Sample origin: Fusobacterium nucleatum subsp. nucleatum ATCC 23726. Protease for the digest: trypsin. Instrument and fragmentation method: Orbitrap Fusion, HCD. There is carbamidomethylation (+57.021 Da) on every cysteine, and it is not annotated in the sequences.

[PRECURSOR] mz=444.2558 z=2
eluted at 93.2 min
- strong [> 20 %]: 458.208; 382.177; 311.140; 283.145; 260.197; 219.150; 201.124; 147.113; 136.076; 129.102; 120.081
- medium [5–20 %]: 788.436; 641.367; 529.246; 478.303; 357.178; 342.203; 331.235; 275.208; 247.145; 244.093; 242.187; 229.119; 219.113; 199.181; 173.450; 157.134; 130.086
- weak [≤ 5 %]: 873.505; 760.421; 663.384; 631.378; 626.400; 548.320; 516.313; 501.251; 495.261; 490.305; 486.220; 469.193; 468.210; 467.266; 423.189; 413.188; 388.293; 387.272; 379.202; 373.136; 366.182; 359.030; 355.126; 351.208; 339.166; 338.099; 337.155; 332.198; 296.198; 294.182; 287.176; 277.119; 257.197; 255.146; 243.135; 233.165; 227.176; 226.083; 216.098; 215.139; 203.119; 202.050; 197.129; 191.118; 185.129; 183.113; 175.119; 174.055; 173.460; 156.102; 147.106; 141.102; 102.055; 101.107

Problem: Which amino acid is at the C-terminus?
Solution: Lysine (K).

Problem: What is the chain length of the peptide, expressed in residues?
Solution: A total of 7 residues.

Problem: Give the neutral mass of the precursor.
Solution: 886.497 Da, found by subtracting 1.00728 from the m/z and multiplying the difference by 2.

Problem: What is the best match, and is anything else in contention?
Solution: VFYFAIK (near certain)

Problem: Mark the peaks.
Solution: y1 147.113, y2 260.197, y3 331.235, y4 478.303, y5 641.367, y6 788.436, b2 247.145, y1-H2O 129.102, y1-NH3 130.086, y2-H2O 242.187, a2 219.150, int(FAI) 332.198, int(YFA) 382.177, int(FYF) 458.208, int(YFAI) 495.261, int(FYFA) 529.246, imm. K 101.107, imm. F 120.081, imm. Y 136.076
Likely interfering peptide: LLDILENELKK (3+, m/z 443.27): b2 227.176, y2 275.208, b3 342.203, y3 388.293, y5 631.378, y6 760.421, y7 873.505